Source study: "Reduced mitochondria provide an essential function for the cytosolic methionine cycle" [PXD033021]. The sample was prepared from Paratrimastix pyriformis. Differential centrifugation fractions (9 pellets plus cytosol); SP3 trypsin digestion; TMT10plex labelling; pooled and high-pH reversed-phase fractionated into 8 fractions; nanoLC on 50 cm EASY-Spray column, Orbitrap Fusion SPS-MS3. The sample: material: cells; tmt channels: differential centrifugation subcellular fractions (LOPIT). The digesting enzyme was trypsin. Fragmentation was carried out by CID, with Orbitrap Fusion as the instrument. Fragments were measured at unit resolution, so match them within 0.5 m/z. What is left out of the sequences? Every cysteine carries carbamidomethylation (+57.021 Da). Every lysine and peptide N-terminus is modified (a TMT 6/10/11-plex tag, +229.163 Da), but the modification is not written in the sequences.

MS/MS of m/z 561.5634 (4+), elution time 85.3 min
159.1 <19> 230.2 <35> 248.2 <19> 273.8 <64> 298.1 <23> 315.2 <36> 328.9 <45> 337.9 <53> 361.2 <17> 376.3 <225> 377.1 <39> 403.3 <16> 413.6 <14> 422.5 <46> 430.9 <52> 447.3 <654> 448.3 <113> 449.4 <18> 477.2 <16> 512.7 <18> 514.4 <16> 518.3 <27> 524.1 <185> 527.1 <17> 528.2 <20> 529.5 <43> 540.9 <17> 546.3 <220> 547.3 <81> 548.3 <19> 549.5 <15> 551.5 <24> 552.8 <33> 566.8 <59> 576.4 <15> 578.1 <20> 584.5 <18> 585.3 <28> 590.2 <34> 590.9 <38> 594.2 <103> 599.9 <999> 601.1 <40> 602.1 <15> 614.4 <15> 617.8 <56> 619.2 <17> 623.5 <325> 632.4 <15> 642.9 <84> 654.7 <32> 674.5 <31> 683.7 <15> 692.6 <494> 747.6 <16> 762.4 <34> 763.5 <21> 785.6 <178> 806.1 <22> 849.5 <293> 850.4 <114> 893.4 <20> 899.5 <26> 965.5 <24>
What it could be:
- NHLTGQFQEVWQVAK, secure, 99%
Chemical formula: C97[13C]8H161N25[15N]2O27 | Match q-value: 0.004
Fragment matches: 273.8 = y3^2, 337.9 = y4^2, 376.3 = y1, 377.1 = y1 13C, 430.9 = y5^2, 447.3 = y2, 448.3 = y2 13C, 546.3 = y3, 547.3 = y3 13C, 594.2 = b3, 599.9 = y8-18^2 or b13^3, 642.9 = b9^2, 674.5 = y4, 692.6 = b10^2, 785.6 = b11^2, 849.5 = b12^2